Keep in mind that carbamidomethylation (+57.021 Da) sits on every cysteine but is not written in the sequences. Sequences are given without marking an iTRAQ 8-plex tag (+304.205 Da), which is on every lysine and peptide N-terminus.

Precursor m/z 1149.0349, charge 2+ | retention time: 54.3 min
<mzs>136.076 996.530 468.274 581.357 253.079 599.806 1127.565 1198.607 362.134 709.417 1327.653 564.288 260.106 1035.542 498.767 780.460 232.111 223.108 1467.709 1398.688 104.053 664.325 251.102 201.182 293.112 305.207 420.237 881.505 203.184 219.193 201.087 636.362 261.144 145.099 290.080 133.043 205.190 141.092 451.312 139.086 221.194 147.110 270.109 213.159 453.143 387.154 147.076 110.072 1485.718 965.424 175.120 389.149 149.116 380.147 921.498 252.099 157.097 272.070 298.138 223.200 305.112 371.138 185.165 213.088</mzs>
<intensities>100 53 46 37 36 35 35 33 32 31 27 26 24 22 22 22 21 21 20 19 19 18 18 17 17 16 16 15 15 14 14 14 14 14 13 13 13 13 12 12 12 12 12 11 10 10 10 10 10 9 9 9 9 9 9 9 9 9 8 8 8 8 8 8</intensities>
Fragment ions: 261.144 y2 +LE | 468.274 b1 +Y | 581.357 b2 +I | 709.417 b3 +Q | 780.460 b4 +A | 881.505 b5 +T | 996.530 b6 +D | 1127.565 b7 +M | 1198.607 b8 +A | 1327.653 b9 +E | 1398.688 b10 +A | 1485.718 b11 +S | 1467.709 b11-H2O | 185.165 int. VL-CO | 201.087 int. AE | 213.159 int. VL | 223.108 int. SY-CO | 232.111 int. CV-CO | 251.102 int. SY | 260.106 int. CV | 272.070 int. EC-H2O | 290.080 int. EC | 293.112 int. YE | 362.134 int. SYE-H2O | 371.138 int. ECV-H2O | 380.147 int. SYE | 389.149 int. ECV | 453.143 int. YEC | 104.053 immonium M | 133.043 immonium C(cam) | 136.076 immonium Y
Proposed sequence: YIQATDMAEASYECVLE - 99%
Molecular formula: C92[13C]7H153N22[15N]O35S2
Calculated mass: 2296.0546 Da
Backbone bonds with an ion: 12 of 16
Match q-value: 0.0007
Source protein: Cofilin/actin-depolymerizing factor (C7M84_014722, A0A3R7Q305)
Protein positions: 124-140
Order not shown by the fragments: Y12-V15, L16-E17

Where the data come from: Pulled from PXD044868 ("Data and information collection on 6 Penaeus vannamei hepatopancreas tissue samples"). Sample organism: Penaeus vannamei. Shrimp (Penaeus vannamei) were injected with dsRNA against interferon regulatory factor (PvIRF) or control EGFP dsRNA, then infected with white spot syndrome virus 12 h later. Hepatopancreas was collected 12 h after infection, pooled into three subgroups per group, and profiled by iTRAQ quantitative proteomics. The sample: material: hepatopancreas; treatment: white spot syndrome virus infection; time: 12 h post infection. For digestion, trypsin was used. Instrument of acquisition: Q Exactive HF.